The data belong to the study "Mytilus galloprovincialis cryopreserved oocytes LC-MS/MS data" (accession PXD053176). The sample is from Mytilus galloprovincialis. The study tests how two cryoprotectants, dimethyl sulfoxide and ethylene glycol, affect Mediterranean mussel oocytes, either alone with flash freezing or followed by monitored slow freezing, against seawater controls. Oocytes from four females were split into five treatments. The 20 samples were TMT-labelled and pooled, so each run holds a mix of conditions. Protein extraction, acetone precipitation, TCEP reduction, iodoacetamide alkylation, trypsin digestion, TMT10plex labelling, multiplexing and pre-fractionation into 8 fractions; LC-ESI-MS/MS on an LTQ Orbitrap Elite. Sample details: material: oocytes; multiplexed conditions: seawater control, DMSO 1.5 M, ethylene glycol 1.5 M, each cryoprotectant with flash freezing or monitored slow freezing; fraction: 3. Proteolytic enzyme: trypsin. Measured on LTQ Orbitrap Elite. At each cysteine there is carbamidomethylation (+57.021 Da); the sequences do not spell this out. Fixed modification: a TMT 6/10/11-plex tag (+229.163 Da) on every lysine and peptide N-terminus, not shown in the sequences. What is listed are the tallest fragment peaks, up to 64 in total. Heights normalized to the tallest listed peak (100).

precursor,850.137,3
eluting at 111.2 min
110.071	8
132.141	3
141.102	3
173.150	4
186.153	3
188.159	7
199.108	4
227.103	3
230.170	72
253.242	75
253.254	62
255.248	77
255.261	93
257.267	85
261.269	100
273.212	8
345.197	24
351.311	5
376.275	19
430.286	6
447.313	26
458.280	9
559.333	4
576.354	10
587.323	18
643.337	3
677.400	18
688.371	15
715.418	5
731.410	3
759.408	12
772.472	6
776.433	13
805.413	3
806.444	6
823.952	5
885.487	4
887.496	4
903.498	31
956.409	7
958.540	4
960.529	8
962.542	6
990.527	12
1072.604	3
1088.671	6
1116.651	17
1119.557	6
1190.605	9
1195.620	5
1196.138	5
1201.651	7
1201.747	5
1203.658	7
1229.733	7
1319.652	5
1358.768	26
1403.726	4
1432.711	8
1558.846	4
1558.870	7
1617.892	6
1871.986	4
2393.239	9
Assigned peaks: y1 (376.275), y2 (447.313), y3 (576.354), y4 (677.400), y5 (806.444), y6 (903.498), y7 (990.527), y9 (1190.605), y10 (1319.652), b1 (345.197), b2 (458.280), b3 (587.323), b4 (688.371), b5 (759.408), b9^2 (715.418), b10 (1558.870), b13 (1871.986), y6-18 (885.487), a2 (430.286), a3 (559.333), a5 (731.410), tag ion (230.170)
Proposed peptide: DLETAKLEAESPETEAK
Conf.: near certain, 99%
Next best: none
Modified residues: only the fixed ones; Monoisotopic mass: 2547.3888 Da; Bonds covered: 15 of 16; Source protein: Glucosidase 2 subunit beta (MGAL_10B008376, A0A8B6BHJ8); Taxon: Mytilus galloprovincialis; Neutral mass: 2547.389 Da; Residues whose order the peaks leave open: K6-L7